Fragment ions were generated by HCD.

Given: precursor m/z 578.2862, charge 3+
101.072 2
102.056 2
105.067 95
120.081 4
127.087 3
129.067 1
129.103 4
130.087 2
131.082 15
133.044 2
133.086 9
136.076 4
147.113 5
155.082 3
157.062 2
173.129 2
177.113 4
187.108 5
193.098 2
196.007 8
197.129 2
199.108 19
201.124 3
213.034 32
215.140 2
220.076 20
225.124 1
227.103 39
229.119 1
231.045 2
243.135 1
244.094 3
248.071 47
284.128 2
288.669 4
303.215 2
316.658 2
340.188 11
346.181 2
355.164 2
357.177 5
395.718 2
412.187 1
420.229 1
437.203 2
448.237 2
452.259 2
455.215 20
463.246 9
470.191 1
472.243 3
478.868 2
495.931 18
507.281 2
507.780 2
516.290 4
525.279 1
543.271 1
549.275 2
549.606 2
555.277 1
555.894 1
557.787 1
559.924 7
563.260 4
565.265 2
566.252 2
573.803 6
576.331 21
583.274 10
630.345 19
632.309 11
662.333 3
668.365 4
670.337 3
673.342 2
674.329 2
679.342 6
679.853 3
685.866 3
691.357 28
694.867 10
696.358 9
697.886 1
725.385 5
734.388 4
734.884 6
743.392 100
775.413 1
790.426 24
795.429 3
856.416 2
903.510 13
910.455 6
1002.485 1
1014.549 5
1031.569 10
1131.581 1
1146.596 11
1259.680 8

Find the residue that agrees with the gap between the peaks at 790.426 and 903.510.
The residue mass of leucine or isoleucine (L/I) is 113.084, which matches the gap of 113.084.

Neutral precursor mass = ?
The calculation (m/z − 1.00728) × 3 returns 1731.837 Da.

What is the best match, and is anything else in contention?
SC[+57.0215]PELDQLVDIC[+57.0215]RK
Conf.: 0.99

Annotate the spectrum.
743.392 y(12)++, 248.071 b(2), 227.103 int(PE), 691.357 y(5), 790.426 y(6), 576.331 y(4), 455.215 int(PELD), 220.076 a(2), 630.345 y(10)++, 199.108 int(PE-CO), 495.931 y(12)+++, 903.510 y(7), 340.188 int(PEL), 1146.596 y(9), 583.274 int(PELDQ), 1031.569 y(8), 694.867 y(11)++, 696.358 int(PELDQL), 463.246 y(3), 1259.680 y(10), 573.803 y(9)++, 734.884 y(12)-NH3++, 357.177 int(LDQ), 147.113 y(1), 1014.549 y(8)-NH3, 516.290 y(8)++, 288.669 y(4)++, 734.388 y(12)-H2O++, 129.103 y(1)-H2O, 244.094 int(DQ), 685.866 y(11)-H2O++, 201.124 int(LD-CO), 133.044 imm. C(cam), 507.780 y(8)-NH3++, 303.215 y(2), 549.606 y(13)+++ M+1, 130.087 y(1)-NH3, 215.140 int(EL-CO), 346.181 y(5)++, 102.056 imm. E, 395.718 y(6)++, 507.281 y(8)-H2O++, 674.329 y(5)-NH3, 101.072 imm. Q, 549.275 y(13)+++, 673.342 y(5)-H2O, 452.259 y(7)++, 229.119 int(LD), 243.135 int(EL), 225.124 int(EL-H2O)